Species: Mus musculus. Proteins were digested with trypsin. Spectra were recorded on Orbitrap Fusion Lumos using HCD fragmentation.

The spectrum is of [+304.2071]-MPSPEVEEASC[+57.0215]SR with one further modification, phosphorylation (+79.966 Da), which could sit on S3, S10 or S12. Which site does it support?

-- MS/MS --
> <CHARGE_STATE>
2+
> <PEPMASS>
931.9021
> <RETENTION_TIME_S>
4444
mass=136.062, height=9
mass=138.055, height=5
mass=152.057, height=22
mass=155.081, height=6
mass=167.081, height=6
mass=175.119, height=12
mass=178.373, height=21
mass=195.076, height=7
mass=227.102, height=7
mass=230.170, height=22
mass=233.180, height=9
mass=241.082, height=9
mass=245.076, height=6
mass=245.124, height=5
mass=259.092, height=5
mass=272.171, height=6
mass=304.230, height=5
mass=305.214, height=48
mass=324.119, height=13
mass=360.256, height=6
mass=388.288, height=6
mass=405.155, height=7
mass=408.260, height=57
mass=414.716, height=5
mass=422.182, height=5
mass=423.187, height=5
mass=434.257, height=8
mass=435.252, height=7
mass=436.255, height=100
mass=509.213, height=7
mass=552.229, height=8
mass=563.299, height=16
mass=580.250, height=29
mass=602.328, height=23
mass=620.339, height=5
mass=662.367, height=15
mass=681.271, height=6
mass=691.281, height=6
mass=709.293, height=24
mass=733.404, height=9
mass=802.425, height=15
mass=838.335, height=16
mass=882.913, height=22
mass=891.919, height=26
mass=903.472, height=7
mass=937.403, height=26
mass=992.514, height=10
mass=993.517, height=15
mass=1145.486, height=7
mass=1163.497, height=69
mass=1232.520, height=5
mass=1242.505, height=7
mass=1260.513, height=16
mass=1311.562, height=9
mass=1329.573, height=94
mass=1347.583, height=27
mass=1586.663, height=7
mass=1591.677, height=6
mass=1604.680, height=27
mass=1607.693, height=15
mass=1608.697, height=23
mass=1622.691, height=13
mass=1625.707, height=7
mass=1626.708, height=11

The site turns out to be S3: [+304.2071]-MPS[+79.9663]PEVEEASC[+57.0215]SR. The ions y5 at 580.250, y8 at 937.403 and y10 at 1163.497 fit S3 and not S10. Fits S3, not S12: y5 at 580.250, y8 at 937.403 and y10 at 1163.497.

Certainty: very high, 99%
Explained peaks: {"b1": 436.255, "y12-H3PO4": 1329.573, "y10": 1163.497, "a1": 408.260, "intact tag": 305.214, "y5": 580.250, "y8": 937.403, "y6": 709.293, "b3-H3PO4": 602.328, "prec-H3PO4^2": 882.913, "y7": 838.335, "y1": 175.119, "EE-H2O internal": 241.082, "y4": 509.213, "PE internal": 227.102, "y10-H2O": 1145.486, "y3-NH3": 405.155, "y6-H2O": 691.281, "y2-NH3": 245.124, "EE internal": 259.092, "y11-H3PO4": 1232.520, "y3": 422.182}